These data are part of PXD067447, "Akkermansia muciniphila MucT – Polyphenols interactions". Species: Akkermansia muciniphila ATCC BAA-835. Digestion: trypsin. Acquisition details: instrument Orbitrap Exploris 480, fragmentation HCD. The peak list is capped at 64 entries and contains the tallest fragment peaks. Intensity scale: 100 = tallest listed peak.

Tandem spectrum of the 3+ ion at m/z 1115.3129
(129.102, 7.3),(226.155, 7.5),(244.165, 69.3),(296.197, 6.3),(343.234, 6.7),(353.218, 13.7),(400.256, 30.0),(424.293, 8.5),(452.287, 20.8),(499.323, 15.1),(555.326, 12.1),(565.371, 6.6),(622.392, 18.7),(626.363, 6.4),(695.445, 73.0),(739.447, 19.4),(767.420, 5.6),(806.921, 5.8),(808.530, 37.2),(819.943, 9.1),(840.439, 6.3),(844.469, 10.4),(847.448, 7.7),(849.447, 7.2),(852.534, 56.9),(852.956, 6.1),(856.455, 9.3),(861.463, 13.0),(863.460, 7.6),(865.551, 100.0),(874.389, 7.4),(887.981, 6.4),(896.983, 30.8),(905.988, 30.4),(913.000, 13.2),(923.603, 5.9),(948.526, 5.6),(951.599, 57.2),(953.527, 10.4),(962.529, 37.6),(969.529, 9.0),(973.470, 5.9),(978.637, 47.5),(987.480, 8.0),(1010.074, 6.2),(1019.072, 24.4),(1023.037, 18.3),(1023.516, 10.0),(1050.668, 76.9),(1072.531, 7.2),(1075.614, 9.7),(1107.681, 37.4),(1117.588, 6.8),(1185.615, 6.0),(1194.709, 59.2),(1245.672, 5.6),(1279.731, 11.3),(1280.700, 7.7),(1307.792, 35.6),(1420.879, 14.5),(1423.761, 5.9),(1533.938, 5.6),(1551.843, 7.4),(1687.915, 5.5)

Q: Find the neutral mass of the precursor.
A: Subtract 1.00728 from the m/z and multiply the result by 3: 3342.917 Da.

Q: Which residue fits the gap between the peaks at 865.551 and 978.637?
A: They sit 113.086 apart, and that matches leucine or isoleucine (L/I) (residue mass 113.084).

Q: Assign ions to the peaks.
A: 129.102 y1-H2O; 226.155 y2-H2O; 244.165 y2; 296.197 internal PVV; 343.234 y3; 353.218 internal PVVG; 400.256 y4; 452.287 internal PVVGV; 499.323 y5; 555.326 b5; 626.363 b6; 695.445 y7; 739.447 b7; 767.420 b16-H2O^2+; 808.530 y8; 819.943 b17^2+; 852.534 b8; 861.463 b18-H2O^2+; 865.551 y9; 896.983 b19-H2O^2+; 905.988 b19^2+; 923.603 a9; 951.599 b9; 953.527 b20-H2O^2+; 962.529 b20^2+; 978.637 y10; 1010.074 b21-H2O^2+; 1019.072 b21^2+; 1050.668 b10; 1075.614 b22^2+; 1107.681 b11; 1194.709 y12; 1279.731 b13; 1307.792 y13; 1420.879 y14; 1551.843 b16

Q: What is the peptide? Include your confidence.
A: RLGLDALIVVGGDGSQSTALLLSEIGLPVVGVPK
Assignment confidence: 99%

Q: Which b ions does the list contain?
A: b5, b6, b7, b8, b9, b10, b11, b13, b16, b17, b19, b20, b21 and b22.

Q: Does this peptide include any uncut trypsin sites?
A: 1; cleavage was missed after R1.

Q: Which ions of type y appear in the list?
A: y2, y3, y4, y5, y7, y8, y9, y10, y12, y13 and y14.